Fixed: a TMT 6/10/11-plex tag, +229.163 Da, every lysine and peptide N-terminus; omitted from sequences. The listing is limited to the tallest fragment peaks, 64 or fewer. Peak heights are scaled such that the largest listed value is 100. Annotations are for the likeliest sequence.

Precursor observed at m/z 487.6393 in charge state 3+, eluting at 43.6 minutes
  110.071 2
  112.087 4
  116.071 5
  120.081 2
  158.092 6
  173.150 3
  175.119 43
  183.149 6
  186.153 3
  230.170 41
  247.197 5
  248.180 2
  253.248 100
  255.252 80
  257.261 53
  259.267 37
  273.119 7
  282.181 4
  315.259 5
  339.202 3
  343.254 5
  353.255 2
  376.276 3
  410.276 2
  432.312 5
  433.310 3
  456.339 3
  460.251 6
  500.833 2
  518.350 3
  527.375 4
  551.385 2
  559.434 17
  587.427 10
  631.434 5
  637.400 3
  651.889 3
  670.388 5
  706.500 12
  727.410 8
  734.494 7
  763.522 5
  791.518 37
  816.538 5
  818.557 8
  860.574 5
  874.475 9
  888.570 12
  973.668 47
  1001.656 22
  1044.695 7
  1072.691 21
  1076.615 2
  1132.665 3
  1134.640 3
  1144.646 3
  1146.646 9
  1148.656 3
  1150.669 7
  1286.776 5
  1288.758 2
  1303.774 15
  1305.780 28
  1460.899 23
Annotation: y1 +R = 175.119, y4 +AVD = 460.251, y6 +PI = 670.388, y7 +G = 727.410, y8 +F = 874.475, b1 +K = 587.427, b2 +F = 734.494, b3 +G = 791.518, b4 +P = 888.570, b5 +I = 1001.656, b6 +A = 1072.691, b8 +VD = 1286.776, y1-NH3 = 158.092, y2-NH3 = 273.119, a1 = 559.434, a2 = 706.500, a3 = 763.522, a4 = 860.574, a6 = 1044.695, parent = 1460.899, internal PIA = 282.181, internal GPIA = 339.202, imm R-NH3 = 112.087, imm F = 120.081, cleaved tag = 230.170
Sequences that fit:
1. KFGPIAVDR | very strong
Modified residues: only the fixed ones
Precursor error: +3.0 ppm
Bond coverage: 7 of 8
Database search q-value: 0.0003
Protein's organism: Pisum sativum
Neutral mass: 1459.896 Da
Order not fixed by the main ion series: V7-D8

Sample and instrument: The sample material stems from Lathyrus oleraceus subsp. oleraceus. Sample details: material: seed protein isolate. The digestion used trypsin. Spectrometer: Q Exactive.